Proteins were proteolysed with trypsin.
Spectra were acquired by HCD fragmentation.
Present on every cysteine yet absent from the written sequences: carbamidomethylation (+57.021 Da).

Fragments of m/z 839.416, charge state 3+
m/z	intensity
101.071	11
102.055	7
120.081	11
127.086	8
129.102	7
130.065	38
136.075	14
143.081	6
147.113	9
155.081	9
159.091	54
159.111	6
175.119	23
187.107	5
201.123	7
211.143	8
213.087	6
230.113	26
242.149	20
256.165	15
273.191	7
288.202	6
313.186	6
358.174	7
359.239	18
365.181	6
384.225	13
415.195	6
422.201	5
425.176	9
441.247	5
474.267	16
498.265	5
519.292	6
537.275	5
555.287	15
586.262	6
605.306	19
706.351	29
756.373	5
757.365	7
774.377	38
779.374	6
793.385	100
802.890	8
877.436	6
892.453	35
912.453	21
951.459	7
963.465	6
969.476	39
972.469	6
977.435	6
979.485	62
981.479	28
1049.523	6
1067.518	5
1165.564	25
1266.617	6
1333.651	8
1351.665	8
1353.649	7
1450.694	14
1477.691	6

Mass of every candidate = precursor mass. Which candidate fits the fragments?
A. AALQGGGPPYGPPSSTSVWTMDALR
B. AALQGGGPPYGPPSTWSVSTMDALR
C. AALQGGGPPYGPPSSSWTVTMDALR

B: AALQGGGPPYGPPSTWSVSTMDALR.

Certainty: 0.99
Matched peaks: 175.119 = y1, 288.202 = y2, 359.239 = y3, 474.267 = y4, 605.306 = y5, 706.351 = y6, 793.385 = y7, 892.453 = y8, 979.485 = y9, 1165.564 = y10, 1266.617 = y11, 1353.649 = y12, 1450.694 = y13, 774.377 = y14++, 802.890 = y15++, 981.479 = y18++, 143.081 = b2, 256.165 = b3, 384.225 = b4, 441.247 = b5, 498.265 = b6, 555.287 = b7, 912.453 = b10, 969.476 = b11, 1351.665 = b15, 972.469 = y18-H2O++, 537.275 = b7-H2O, 951.459 = b11-H2O, 1333.651 = b15-H2O, 127.086 = GP-CO internal, 155.081 = GP internal, 159.111 = SV-CO internal, 187.107 = SV internal, 242.149 = LQ internal, 313.186 = ALQ internal, 358.174 = PPY internal, 415.195 = GPPY internal, 101.071 = imm Q, 136.075 = imm Y, 159.091 = imm W